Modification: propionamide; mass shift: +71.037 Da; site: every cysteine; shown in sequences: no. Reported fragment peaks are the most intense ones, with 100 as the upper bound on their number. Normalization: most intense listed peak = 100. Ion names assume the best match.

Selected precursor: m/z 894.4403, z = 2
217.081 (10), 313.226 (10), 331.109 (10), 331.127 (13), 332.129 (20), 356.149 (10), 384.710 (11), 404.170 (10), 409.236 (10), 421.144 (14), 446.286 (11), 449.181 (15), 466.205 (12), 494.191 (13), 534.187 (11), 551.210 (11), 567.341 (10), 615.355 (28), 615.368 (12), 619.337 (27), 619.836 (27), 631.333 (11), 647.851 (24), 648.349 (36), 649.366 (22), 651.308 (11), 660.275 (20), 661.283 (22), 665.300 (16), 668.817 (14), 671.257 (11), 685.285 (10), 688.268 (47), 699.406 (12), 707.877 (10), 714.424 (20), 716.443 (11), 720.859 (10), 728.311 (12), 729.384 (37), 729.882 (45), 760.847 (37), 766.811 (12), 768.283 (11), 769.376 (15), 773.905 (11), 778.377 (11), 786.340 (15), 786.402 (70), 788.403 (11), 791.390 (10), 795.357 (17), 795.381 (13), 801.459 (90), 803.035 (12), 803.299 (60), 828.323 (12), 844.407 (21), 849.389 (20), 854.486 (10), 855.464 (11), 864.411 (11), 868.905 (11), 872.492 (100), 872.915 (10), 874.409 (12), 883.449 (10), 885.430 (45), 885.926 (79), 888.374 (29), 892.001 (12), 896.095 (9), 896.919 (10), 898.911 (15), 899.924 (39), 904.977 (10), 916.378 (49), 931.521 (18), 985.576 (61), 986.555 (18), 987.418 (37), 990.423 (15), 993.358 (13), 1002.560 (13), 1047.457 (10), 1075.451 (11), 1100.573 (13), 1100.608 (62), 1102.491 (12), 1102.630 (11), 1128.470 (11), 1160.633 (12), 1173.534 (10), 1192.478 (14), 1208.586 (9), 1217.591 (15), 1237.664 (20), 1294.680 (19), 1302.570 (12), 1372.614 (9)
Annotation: y5 (615.355) | y6 +V (714.424) | y7 +S (801.459) | y8 +A (872.492) | y9 +L (985.576) | y10 +D (1100.608) | y11 +H (1237.664) | y11 2+ (619.337) | y12 +G (1294.680) | y12 2+ (647.851) | y13 2+ +Y (729.384) | y14 2+ +N (786.402) | b2 +TD (217.081) | b3 +N (331.127) | b4 +Y (494.191) | b5 +G (551.210) | b6 +H (688.268) | b7 +D (803.299) | b8 +L (916.378) | b9 +A (987.418) | b11 +SV (1173.534) | b13 +QA (1372.614) | y8-H2O (854.486) | y8-NH3 (855.464) | y13-NH3 2+ (720.859) | b5-NH3 (534.187) | a6 (660.275) | precursor-H2O 2+ (885.430) | precursor-NH3 2+ (885.926) | y11 2+ isotope (619.836) | y12 2+ isotope (648.349) | y13 2+ isotope (729.882)
Putative peptide: TDNYGHDLASVQALQR (99%)
Theoretical neutral mass: 1786.8598 Da
Precursor mass error: +3.5 ppm
Intensity explained: 55%
Cleavages seen: 11 of 15
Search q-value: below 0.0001
Protein: Spectrin alpha chain, non-erythrocytic 1 (SPTAN1, Q13813)
Cleavage: one end was not made by the enzyme
Order taken from the database: T1-D2, Q12-A13, L14-R16

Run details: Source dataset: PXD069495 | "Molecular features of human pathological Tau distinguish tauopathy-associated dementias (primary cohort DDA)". Species sampled: Homo sapiens. The sample: material: cerebral cortex; clinical group: Alzheimer disease; extract: sarkosyl-insoluble fraction. Protease: trypsin. Source instrument: timsTOF Pro.